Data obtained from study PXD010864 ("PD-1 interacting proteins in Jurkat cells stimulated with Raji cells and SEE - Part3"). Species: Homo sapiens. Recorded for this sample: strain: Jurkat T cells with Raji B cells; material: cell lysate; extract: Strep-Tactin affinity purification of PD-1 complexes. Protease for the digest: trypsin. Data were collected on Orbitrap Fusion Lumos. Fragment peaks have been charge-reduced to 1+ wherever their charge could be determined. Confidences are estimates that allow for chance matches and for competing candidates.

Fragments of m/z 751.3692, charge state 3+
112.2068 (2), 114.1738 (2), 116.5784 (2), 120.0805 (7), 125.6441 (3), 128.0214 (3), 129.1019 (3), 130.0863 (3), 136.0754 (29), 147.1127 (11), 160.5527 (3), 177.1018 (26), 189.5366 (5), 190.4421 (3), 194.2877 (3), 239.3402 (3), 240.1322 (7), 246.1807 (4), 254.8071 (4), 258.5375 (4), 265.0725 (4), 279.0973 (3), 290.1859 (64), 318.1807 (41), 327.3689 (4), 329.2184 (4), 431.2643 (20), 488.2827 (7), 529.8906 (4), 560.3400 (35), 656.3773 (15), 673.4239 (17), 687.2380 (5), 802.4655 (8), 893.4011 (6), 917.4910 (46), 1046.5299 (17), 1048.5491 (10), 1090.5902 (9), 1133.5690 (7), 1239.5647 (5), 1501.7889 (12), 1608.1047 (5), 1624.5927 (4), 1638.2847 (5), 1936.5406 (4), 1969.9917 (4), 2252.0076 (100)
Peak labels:
147.11 → y1
246.18 → y2
560.34 → y5
673.42 → y6
802.47 → y7
917.49 → y8
1046.53 → y9
1133.57 → y10
318.18 → b2
431.26 → b3
488.28 → b4
129.10 → y1-H2O
130.09 → y1-NH3
656.38 → b6-H2O
177.10 → a1
290.19 → a2
120.08 → F immonium
ID: [Carbamidomethyl]-FIIGSVSEDNSEDEISNLVK (prob. 70%)